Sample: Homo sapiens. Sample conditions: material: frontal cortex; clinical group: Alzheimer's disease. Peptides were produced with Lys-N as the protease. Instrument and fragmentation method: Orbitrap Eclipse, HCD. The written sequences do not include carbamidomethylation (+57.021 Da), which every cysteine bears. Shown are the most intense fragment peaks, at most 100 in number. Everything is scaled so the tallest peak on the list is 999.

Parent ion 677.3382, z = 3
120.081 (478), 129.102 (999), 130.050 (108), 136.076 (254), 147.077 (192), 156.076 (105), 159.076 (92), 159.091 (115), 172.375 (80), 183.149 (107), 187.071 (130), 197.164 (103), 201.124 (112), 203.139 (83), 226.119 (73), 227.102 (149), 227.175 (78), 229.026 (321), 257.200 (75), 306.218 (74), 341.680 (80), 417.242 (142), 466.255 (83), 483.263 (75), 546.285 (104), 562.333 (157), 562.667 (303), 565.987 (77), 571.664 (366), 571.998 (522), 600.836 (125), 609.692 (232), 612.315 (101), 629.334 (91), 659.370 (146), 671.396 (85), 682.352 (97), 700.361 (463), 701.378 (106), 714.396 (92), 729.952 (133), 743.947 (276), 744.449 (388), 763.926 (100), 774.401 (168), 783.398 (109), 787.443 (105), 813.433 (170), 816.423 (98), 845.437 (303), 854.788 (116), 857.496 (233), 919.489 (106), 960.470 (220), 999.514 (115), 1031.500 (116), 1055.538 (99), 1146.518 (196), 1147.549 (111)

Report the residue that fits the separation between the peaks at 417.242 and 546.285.
Subtraction gives 129.043, which matches the residue mass of glutamate (E) (129.043).

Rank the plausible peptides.
KAEAAASALADADADLEERL - 99%

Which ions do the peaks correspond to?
{"341.680": "b8-H2O++", "417.242": "y3", "546.285": "y4", "629.334": "b7", "659.370": "y5", "682.352": "b8-H2O", "700.361": "b8", "774.401": "y6", "813.433": "b9", "845.437": "y7", "960.470": "y8", "999.514": "b11", "1031.500": "y9", "1146.518": "y10"}

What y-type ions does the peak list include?
y3, y4, y5, y6, y7, y8, y9 and y10.

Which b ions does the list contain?
b7, b8, b9 and b11.